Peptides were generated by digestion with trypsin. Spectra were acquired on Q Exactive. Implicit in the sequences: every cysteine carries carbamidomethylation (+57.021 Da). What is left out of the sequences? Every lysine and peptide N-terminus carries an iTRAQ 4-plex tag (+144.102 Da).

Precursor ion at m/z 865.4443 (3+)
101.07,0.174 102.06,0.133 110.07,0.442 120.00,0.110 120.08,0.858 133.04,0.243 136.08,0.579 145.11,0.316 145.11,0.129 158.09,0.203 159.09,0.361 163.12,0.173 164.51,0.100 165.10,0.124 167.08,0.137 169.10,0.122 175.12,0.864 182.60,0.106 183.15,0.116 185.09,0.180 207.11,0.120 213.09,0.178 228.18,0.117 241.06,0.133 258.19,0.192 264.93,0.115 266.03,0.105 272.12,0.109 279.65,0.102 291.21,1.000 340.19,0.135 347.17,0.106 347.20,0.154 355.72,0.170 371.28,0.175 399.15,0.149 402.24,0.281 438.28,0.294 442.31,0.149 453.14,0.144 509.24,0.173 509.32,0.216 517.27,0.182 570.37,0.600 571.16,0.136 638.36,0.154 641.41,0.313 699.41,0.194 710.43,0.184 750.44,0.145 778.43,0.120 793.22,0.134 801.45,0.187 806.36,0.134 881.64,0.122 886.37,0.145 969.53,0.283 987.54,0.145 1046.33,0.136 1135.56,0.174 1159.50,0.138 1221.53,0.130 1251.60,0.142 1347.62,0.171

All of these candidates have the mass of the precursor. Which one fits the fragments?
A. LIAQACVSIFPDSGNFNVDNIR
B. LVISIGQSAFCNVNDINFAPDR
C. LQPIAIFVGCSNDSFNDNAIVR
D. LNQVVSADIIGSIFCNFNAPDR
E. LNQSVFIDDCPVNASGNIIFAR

Answer: A

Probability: 99%
Peaks accounted for: 101.07 immonium Q, 120.08 immonium F, 133.04 immonium C(cam), 145.11 cleaved tag, 158.09 y1-NH3, 175.12 y1, 258.19 b1, 371.28 b2, 402.24 y3, 442.31 b3, 517.27 y4, 570.37 b4, 641.41 b5, 801.45 b6, 969.53 b8-H2O, 987.54 b8, 1135.56 y10, 1347.62 y12